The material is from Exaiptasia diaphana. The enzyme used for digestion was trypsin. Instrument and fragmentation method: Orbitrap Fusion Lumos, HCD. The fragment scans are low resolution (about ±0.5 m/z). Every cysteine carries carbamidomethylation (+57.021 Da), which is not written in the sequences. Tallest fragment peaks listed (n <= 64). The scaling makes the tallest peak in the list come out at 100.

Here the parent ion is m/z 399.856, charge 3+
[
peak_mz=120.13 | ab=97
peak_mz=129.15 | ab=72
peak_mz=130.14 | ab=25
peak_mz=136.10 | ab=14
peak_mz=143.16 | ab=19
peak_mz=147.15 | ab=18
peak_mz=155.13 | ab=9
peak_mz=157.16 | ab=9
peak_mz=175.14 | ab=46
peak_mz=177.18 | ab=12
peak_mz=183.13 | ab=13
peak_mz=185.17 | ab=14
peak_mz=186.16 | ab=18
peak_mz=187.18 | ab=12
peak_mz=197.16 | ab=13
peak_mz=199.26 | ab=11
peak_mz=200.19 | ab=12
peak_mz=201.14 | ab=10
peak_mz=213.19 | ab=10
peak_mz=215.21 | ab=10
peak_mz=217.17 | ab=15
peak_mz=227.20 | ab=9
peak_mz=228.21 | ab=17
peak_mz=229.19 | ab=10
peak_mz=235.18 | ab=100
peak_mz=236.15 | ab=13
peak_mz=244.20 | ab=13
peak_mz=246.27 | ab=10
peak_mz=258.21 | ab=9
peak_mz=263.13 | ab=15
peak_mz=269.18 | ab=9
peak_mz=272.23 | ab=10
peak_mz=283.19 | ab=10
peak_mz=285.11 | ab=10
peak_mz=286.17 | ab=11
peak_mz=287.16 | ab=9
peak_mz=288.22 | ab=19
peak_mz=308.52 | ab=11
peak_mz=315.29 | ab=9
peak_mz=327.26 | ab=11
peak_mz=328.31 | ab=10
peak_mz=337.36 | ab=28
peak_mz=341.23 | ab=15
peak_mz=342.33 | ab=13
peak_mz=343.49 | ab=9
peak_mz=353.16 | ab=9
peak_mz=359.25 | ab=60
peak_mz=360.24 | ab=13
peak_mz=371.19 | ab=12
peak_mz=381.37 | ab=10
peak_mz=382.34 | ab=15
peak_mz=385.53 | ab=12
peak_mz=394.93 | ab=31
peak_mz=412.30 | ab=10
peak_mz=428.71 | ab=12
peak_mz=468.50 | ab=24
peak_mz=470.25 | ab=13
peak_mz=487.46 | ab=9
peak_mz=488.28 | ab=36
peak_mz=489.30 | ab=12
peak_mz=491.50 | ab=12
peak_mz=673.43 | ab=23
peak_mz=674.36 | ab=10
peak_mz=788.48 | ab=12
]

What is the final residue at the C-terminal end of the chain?
Arginine [R].

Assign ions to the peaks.
175.14 [y1 +R], 359.25 [y3 +PS], 488.28 [y4 +E], 673.43 [y6 +GK], 337.36 [y6++], 788.48 [y7 +D], 394.93 [y7++], 468.50 [y8++ +F], 263.13 [b2 +DF], 157.16 [y1-H2O], 244.20 [y2-H2O], 341.23 [y3-H2O], 470.25 [y4-H2O], 235.18 [a2], 120.13 [F immonium], 360.24 [y3 isotope], 489.30 [y4 isotope], 674.36 [y6 isotope]

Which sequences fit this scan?
1. DFFDGKEPSR (high)

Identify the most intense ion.
The peak at m/z 235.18 is the ion a2, which here means the first 2 residues (DF), charge 1+, minus CO.

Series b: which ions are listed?
b2.

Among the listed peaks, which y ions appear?
y1, y3, y4, y6, y7 and y8.